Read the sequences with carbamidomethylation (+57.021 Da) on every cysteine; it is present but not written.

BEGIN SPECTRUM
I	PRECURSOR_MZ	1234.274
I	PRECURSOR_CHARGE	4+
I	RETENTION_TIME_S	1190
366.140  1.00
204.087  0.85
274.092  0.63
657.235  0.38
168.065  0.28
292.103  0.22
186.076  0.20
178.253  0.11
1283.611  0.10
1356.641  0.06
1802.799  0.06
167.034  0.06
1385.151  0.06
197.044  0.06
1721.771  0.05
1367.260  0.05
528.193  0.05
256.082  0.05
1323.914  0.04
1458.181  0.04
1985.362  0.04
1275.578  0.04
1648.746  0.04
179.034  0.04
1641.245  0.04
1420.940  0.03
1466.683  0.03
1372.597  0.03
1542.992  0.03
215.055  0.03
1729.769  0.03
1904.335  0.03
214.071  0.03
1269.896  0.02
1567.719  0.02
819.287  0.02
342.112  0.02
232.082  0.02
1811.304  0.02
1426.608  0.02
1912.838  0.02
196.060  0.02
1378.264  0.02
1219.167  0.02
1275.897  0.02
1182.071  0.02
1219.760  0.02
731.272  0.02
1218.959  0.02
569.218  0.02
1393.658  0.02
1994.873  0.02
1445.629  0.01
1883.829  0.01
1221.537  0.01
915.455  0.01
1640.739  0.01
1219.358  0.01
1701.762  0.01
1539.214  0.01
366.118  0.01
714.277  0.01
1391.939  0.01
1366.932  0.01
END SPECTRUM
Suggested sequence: unknown

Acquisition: Species of origin: Homo sapiens. Experimental condition: material: blood plasma IgG; clinical group: healthy control. enzyme=trypsin. Acquisition: HCD on Orbitrap Fusion Lumos.